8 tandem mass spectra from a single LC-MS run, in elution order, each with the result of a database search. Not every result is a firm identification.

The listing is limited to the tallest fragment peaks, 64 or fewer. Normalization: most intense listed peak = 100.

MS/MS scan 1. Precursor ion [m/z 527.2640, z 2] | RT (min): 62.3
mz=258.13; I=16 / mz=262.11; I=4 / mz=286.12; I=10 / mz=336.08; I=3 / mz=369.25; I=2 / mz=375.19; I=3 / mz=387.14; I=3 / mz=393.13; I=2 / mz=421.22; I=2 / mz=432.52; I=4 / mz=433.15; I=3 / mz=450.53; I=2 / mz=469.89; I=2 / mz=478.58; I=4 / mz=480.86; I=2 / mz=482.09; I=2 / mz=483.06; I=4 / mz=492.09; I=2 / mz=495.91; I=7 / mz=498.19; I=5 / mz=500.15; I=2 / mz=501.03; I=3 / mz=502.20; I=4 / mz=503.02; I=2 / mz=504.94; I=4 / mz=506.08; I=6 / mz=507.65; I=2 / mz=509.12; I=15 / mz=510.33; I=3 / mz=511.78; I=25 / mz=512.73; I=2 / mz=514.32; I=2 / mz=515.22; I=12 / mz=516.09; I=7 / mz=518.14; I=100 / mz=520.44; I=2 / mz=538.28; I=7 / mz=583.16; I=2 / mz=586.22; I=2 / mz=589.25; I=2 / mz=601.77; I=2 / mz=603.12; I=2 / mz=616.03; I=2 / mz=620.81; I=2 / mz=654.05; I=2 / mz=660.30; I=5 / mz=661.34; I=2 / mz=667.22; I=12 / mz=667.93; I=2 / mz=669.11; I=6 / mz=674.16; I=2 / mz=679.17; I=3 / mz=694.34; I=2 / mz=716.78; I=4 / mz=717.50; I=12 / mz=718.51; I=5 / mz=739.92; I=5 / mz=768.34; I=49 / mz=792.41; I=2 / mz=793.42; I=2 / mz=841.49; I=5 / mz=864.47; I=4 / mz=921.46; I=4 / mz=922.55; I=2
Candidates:
* (+57.02)-DLTEYLSR (55%)
* D(+57.02)LTEYLSR (10%)
* anything else (35%)
Same sequence; the site is what is uncertain.
Assigned peaks (top candidate):
262.11  y2
375.19  y3
538.28  y4
667.22  y5
768.34  y6
286.12  b2
387.14  b3
679.17  b5
792.41  b6
864.47  y7-NH3
498.19  b4-H2O
258.13  a2
518.14  parent-H2O++

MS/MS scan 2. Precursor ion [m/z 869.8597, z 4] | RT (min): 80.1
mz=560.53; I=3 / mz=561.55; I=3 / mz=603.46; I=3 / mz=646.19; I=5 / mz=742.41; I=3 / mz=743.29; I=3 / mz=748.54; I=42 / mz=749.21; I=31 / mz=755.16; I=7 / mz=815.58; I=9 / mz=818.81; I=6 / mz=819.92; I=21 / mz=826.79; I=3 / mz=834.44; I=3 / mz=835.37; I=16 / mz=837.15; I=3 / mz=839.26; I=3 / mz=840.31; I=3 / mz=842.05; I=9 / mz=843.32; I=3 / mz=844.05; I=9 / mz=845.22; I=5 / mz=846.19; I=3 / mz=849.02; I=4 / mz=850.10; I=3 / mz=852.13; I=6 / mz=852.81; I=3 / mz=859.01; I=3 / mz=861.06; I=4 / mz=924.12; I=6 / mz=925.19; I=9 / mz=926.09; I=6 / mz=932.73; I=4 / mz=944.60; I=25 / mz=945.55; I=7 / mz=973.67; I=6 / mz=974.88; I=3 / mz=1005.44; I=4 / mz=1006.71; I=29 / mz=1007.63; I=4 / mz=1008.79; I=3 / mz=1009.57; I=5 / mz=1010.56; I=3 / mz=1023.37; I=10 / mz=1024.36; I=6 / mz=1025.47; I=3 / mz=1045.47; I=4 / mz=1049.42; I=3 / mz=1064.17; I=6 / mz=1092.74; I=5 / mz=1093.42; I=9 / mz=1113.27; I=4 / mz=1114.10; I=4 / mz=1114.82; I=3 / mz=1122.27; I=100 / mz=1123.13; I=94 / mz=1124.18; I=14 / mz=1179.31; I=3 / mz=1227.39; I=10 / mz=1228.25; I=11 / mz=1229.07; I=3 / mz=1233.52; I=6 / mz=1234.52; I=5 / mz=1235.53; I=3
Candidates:
* LSSGDWGC(+57.02)C(+57.02)PIPEAVC(+57.02)C(+57.02)LDHQHC(+57.02)C(+57.02)PQGFK isolated at M+1 (75%)
* LSSGDWGC(+57.02)C(+57.02)PIPEAVC(+57.02)C(+57.02)LDHQHC(+57.02)C(+57.02)PQ(+0.98)GFK (5%)
* LSSGDWGC(+57.02)C(+57.02)PIPEAVC(+57.02)C(+57.02)LDHQ(+0.98)HC(+57.02)C(+57.02)PQGFK (5%)
Assigned peaks (top candidate):
844.05  y13++
1122.27  y18++
748.54  y18+++
1227.39  y20++
925.19  y22+++
646.19  b6
1023.37  b9
1233.52  b11
815.58  b15++
835.37  a8
1024.36  b9 isotope
1234.52  b11 isotope

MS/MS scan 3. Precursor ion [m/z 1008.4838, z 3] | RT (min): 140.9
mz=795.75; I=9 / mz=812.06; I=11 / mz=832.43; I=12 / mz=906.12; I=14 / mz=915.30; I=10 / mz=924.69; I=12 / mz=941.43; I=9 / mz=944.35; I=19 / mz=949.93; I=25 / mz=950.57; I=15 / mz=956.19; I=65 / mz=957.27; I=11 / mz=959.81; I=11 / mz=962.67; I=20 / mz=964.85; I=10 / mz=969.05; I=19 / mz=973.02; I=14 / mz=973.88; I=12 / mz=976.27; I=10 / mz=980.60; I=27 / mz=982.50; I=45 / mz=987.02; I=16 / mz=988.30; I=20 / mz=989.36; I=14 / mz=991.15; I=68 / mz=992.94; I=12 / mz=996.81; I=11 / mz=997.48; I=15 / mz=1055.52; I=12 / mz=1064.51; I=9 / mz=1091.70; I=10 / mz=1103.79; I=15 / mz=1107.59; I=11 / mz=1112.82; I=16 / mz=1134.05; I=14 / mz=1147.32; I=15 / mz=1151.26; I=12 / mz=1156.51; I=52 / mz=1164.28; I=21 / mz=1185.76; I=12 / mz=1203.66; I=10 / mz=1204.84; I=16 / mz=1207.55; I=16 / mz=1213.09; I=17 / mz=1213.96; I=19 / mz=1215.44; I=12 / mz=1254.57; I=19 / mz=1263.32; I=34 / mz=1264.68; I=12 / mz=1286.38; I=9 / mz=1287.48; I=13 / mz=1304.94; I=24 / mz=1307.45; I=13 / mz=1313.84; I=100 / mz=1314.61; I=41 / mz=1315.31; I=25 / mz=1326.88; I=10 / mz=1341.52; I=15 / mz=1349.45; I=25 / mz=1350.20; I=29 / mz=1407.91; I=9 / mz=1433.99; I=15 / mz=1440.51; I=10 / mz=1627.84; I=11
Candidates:
* TGPAATTLSDTAAAESLVDSSEVTVIGFFK and a calcium ion in place of two protons (+37.947 Da), position not fixed by the fragments (25%)
* anything else (75%)
Assigned peaks:
1627.84  y15
1112.82  y21++
1156.51  y22++
1263.32  y24++
1313.84  y25++
1349.45  y26++
992.94  b21++

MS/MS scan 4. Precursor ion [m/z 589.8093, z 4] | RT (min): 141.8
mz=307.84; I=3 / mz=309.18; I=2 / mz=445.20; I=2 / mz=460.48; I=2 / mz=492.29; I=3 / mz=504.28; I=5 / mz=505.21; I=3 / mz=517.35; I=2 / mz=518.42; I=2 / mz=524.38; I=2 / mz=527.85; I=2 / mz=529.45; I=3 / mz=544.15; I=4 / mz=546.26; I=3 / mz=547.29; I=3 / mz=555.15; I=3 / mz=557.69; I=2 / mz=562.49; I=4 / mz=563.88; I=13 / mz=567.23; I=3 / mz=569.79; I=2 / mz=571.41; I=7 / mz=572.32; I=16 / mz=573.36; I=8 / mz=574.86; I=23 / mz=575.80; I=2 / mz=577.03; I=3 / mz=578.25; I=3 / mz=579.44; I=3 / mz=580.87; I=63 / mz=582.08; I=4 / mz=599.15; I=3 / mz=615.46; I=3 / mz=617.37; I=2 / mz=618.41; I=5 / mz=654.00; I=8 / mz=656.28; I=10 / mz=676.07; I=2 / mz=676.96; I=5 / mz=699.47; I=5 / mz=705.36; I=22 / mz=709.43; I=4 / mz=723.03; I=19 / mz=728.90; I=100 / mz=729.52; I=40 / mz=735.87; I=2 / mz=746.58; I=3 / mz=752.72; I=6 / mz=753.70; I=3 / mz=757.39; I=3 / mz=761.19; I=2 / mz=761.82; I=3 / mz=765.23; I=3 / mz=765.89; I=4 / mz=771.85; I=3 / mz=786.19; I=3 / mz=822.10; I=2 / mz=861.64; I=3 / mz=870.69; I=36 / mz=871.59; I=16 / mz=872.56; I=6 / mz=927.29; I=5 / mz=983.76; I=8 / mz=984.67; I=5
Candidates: unknown

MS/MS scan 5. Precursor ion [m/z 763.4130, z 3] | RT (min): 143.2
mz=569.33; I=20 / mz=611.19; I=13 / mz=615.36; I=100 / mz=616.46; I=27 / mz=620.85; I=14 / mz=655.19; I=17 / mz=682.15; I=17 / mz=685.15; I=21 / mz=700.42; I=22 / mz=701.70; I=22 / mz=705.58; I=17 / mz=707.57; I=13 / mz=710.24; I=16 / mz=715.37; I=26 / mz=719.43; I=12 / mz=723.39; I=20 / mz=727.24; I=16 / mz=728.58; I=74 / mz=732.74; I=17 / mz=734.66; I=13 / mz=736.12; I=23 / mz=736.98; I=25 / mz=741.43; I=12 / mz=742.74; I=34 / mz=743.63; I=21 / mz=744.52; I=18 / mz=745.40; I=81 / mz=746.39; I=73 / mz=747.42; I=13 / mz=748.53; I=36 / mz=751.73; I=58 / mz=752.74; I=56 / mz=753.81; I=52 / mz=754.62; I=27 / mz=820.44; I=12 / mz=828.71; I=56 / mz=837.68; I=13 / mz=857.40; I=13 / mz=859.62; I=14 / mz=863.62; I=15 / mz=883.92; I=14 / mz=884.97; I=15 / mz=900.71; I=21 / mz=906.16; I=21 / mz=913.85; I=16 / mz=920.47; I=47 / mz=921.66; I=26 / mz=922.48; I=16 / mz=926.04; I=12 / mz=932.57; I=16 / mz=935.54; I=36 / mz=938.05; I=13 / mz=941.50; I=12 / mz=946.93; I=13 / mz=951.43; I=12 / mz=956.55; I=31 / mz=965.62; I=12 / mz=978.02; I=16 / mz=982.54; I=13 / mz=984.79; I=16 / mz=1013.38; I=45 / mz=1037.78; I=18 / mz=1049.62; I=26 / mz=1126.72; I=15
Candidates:
* (+57.02)-STGVALSIAVGLLEGTFPNTGAR (35%)
* anything else (65%)
Assigned peaks:
615.36  y6
920.47  y9
751.73  y15++
857.40  b9
956.55  b10
1126.72  b12
685.15  b14++
837.68  b17++
616.46  y6 isotope
921.66  y9 isotope

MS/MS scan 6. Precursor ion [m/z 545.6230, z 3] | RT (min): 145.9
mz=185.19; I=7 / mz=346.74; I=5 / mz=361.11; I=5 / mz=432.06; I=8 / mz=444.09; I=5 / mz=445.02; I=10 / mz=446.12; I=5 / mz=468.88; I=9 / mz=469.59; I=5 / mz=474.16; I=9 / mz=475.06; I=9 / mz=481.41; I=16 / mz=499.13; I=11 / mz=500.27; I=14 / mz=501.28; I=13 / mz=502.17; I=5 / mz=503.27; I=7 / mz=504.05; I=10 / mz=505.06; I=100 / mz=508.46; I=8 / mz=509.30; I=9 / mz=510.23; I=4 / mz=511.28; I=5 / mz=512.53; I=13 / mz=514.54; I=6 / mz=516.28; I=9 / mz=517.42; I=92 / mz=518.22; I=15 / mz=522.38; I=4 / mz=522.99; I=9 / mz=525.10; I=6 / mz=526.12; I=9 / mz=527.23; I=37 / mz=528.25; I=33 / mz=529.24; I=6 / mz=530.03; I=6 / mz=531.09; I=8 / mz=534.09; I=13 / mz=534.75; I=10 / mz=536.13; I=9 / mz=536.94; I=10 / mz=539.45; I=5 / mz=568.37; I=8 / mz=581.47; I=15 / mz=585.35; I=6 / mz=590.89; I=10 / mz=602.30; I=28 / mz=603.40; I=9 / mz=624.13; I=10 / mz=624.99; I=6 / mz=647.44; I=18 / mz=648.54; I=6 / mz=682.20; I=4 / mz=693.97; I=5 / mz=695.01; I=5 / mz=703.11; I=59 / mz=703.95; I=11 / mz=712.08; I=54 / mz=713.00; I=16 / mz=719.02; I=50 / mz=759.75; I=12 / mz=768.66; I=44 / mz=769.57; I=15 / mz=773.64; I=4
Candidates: not identified

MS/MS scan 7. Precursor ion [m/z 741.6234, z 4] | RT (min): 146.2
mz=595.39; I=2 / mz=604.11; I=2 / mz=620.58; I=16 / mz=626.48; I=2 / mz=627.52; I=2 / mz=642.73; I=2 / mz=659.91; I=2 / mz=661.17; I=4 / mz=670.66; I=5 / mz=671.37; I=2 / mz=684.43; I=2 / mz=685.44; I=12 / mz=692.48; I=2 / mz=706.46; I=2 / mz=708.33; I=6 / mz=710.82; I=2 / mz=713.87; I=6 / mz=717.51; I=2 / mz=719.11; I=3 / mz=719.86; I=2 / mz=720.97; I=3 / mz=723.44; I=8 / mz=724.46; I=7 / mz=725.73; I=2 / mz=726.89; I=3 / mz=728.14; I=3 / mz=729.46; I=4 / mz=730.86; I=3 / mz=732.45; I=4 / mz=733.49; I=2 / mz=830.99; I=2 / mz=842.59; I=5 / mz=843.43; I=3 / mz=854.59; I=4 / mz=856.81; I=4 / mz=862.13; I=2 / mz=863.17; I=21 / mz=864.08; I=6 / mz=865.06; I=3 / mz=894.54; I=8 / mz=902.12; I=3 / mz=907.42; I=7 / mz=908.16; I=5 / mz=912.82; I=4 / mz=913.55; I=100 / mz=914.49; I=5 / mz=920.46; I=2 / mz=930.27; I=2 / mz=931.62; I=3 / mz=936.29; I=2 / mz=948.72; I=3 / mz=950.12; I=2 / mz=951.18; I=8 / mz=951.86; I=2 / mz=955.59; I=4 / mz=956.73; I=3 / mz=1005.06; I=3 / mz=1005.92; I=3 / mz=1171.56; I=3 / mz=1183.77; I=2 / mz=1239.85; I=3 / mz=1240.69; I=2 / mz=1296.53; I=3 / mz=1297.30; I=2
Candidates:
* IIGPLEDSELFNQDDFHLLENIILK plus a calcium ion in place of two protons (+37.947 Da), site not determined (90%)
Assigned peaks:
729.46  y6
842.59  y7
955.59  y8
913.55  y23+++
661.17  b6
1005.06  b17++
620.58  y10++ or y15+++
863.17  b15++ or b8
843.43  y7 isotope
956.73  y8 isotope

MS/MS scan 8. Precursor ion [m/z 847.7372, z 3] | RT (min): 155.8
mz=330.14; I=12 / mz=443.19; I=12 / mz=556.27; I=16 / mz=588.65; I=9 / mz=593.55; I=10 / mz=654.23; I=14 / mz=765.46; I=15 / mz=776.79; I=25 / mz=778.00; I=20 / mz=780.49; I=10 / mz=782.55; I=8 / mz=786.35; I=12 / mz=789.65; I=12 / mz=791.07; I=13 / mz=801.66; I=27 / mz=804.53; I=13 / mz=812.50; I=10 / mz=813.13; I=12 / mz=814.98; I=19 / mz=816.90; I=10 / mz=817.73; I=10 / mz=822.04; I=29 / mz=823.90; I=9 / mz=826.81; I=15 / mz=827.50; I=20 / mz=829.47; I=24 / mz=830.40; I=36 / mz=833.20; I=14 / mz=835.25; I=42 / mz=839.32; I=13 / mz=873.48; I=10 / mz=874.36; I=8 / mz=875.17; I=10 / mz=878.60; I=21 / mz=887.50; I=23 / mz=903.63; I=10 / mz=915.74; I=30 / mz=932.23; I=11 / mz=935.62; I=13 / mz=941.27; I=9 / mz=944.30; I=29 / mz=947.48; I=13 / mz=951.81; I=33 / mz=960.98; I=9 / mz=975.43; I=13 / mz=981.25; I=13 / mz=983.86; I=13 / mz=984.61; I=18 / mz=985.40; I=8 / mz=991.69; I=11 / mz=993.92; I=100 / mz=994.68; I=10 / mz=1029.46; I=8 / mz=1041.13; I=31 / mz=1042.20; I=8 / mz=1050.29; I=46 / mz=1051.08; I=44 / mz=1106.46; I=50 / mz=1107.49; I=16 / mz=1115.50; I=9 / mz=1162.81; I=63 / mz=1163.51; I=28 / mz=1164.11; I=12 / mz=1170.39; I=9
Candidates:
* TDLLIVLSDVEGLFDSPPGSDDAK, carrying a potassium ion in place of a proton (+37.956 Da) at an undetermined site (40%)
* anything else (60%)
Assigned peaks:
786.35  y8
873.48  y9
887.50  y17++
944.30  y18++
993.92  y19++
1050.29  y20++
1106.46  y21++
330.14  b3
443.19  b4
556.27  b5
835.25  b15++
975.43  b18++
1162.81  b22++
1041.13  y20-H2O++
878.60  b16++ or y17-H2O++

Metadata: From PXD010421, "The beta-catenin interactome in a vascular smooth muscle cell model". The analysed material came from Rattus norvegicus. Recorded for this sample: strain: A10 (ATCC CRL-1476); material: aortic vascular smooth muscle cells; medium: high glucose DMEM with 10% fetal bovine serum; treatment: rabbit serum control pull-down; extract: immunoprecipitate eluate. enzyme=trypsin. Instrument: LTQ Orbitrap Elite; fragmentation: CID. Fragment m/z values are accurate only to about 0.5.